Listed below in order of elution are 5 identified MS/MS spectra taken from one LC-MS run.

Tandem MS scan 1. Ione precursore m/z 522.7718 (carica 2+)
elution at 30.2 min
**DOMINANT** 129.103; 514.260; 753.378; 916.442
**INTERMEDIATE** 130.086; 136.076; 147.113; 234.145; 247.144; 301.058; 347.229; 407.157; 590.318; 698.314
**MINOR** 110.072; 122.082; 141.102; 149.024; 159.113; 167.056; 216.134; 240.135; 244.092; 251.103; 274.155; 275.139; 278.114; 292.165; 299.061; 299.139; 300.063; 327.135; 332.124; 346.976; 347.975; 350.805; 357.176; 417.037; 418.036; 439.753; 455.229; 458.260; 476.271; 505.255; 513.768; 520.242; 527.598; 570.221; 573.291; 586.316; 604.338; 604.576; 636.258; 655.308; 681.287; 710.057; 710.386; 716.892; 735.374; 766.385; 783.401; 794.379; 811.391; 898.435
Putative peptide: KYYNELSK
Match confidence: confident, 99%
Fragment matches: 147.11 (y1+), 234.15 (y2+), 347.23 (y3+), 476.27 (y4+), 590.32 (y5+), 753.38 (y6+), 916.44 (y7+), 292.17 (b2+), 455.23 (b3+), 698.31 (b5+), 811.39 (b6+), 898.44 (b7+), 129.10 (y1-H2O+), 130.09 (y1-NH3+), 216.13 (y2-H2O+), 458.26 (y4-H2O+), 573.29 (y5-NH3+), 735.37 (y6-H2O+), 274.16 (b2-H2O+), 275.14 (b2-NH3+), 681.29 (b5-NH3+), 794.38 (b6-NH3+), 783.40 (a6+), 513.77 (precursor-H2O++), 514.26 (precursor-NH3++), 244.09 (int. NE), 278.11 (int. YN), 299.14 (int. YY-CO), 327.14 (int. YY), 357.18 (int. NEL), 407.16 (int. YNE), 520.24 (int. YNEL), 570.22 (int. YYNE), 136.08 (Imm-Y)

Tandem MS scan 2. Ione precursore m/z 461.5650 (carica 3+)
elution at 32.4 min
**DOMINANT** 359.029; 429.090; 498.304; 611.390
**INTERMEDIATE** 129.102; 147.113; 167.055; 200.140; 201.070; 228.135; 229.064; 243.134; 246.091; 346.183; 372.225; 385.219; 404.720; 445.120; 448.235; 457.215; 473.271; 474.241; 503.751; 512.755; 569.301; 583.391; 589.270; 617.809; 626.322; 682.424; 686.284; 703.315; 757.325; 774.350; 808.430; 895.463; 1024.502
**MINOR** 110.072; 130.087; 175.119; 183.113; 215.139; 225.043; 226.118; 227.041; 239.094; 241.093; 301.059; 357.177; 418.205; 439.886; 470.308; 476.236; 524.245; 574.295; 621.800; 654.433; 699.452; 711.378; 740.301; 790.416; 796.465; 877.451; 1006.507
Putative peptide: MNLESPTHTPQK
Match confidence: confident, 99%
Fragment matches: 147.11 (y1+), 372.23 (y3+), 473.27 (y4+), 711.38 (y6+), 808.43 (y7+), 404.72 (y7++), 895.46 (y8+), 448.24 (y8++), 1024.50 (y9+), 512.76 (y9++), 569.30 (y10++), 626.32 (y11++), 246.09 (b2+), 129.10 (y1-H2O+), 130.09 (y1-NH3+), 228.14 (y4-H2O++), 790.42 (y7-H2O+), 877.45 (y8-H2O+), 503.75 (y9-H2O++), 617.81 (y11-NH3++), 229.06 (b2-NH3+), 357.18 (int. NLE), 110.07 (Imm-H)

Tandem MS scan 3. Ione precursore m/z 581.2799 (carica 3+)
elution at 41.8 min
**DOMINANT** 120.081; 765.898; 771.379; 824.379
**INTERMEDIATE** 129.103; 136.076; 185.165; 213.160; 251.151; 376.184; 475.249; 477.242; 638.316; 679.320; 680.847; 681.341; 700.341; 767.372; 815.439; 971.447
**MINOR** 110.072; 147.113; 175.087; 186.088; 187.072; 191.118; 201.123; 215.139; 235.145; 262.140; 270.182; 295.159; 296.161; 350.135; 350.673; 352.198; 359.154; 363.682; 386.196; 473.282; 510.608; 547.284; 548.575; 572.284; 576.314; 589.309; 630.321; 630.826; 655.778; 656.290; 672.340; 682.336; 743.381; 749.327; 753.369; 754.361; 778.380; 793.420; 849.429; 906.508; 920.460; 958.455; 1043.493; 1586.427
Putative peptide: IHTYGQAFGEYVNDK
Match confidence: confident, 99%
Fragment matches: 147.11 (y1+), 262.14 (y2+), 376.18 (y3+), 475.25 (y4+), 638.32 (y5+), 824.38 (y7+), 971.45 (y8+), 251.15 (b2+), 352.20 (b3+), 572.28 (b5+), 700.34 (b6+), 350.67 (b6++), 771.38 (b7+), 386.20 (b7++), 129.10 (y1-H2O+), 359.15 (y3-NH3+), 682.34 (b6-H2O+), 753.37 (b7-H2O+), 754.36 (b7-NH3+), 743.38 (a7+), 186.09 (int. GQ), 187.07 (int. GE), 350.14 (int. GEY), 110.07 (Imm-H), 120.08 (Imm-F), 136.08 (Imm-Y)

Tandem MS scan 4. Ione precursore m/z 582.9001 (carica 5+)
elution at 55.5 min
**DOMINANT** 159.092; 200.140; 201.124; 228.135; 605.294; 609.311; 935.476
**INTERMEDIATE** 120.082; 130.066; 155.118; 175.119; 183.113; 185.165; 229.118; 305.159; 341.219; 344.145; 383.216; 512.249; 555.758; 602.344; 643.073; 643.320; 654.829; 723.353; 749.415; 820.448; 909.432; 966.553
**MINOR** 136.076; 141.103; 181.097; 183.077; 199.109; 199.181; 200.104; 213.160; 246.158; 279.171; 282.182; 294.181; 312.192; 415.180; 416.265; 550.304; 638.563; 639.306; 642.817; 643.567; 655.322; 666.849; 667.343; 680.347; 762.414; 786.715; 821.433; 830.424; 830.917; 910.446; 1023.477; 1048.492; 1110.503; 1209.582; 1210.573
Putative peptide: VFEVPSKEKLVC(+57.02)WVVSNWNPEHAR
Match confidence: fairly confident, 90%
Fragment matches: 175.12 (y1+), 246.16 (y2+), 383.22 (y3+), 609.31 (y5+), 305.16 (y5++), 723.35 (y6+), 909.43 (y7+), 1023.48 (y8+), 1110.50 (y9+), 555.76 (y9++), 1209.58 (y10+), 605.29 (y10++), 654.83 (y11++), 120.08 (Imm-F), 159.09 (Imm-W)

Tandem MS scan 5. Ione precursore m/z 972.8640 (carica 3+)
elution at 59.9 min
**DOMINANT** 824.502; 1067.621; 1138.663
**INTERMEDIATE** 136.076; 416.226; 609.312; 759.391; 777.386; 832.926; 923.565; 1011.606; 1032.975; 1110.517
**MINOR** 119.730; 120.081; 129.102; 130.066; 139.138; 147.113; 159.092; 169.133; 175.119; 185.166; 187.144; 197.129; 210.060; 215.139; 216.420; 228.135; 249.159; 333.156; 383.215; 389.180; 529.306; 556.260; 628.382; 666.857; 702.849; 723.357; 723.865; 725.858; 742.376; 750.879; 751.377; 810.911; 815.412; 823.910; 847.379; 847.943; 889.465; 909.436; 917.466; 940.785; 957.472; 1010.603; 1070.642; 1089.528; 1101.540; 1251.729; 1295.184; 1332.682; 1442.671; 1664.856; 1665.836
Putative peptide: (+42.01)-HKDYITEKLYNAFLAGSVPVVLGPSR
Match confidence: fairly confident, 90%
Fragment matches: 175.12 (y1+), 416.23 (y4+), 529.31 (y5+), 628.38 (y6+), 824.50 (y8+), 923.57 (y9+), 1010.60 (y10+), 1067.62 (y11+), 1138.66 (y12+), 1251.73 (y13+), 1665.84 (b13+), 750.88 (b12-H2O++), 751.38 (b12-NH3++), 169.13 (int. VP-CO), 187.14 (int. IT-CO), 197.13 (int. VP), 215.14 (int. IT), 333.16 (int. NAF), 120.08 (Imm-F), 136.08 (Imm-Y)

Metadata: Species: Homo sapiens. The method of fragmentation was HCD.